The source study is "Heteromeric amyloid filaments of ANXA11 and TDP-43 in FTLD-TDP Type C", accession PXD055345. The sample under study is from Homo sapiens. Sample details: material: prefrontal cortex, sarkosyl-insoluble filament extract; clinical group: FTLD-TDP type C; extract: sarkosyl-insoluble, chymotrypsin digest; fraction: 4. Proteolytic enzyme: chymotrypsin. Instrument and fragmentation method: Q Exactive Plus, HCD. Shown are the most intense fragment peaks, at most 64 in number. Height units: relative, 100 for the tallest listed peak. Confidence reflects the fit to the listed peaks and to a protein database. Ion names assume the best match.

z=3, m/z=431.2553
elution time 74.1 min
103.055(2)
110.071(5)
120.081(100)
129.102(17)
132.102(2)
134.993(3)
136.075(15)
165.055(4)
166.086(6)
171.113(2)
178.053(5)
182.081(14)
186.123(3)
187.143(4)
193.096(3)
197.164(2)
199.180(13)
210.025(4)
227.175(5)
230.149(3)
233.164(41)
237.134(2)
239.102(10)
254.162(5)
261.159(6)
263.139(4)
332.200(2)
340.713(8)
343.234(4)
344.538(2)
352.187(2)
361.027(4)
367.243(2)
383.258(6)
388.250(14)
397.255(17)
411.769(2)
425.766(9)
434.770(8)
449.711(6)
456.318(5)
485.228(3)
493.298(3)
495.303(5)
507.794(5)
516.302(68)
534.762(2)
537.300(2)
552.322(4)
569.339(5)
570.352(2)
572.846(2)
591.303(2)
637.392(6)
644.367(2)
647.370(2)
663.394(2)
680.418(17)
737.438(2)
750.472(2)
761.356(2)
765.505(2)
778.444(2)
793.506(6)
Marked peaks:
132.102  y1 +L
254.162  b2 +PR
367.243  b3 +L
495.303  b4 +Q
552.322  b5 +G
680.418  b6 +K
340.713  b6++
793.506  b7 +L
397.255  b7++
425.766  b8++ +G
261.159  y2-H2O
237.134  b2-NH3
663.394  b6-NH3
332.200  b6-NH3++
388.250  b7-H2O++
765.505  a7
171.113  int. LG
186.123  int. GK
120.081  Imm-F
136.075  Imm-Y
Proposed sequence: PRLQGKLGYFL
Match probability: 90%
Precursor mass error: -0.6 ppm; Intensity explained: 43%; Bonds covered: 8 of 10; Precursor neutral mass: 1290.744 Da; Residues whose order the peaks leave open: P1-R2, Y9-F10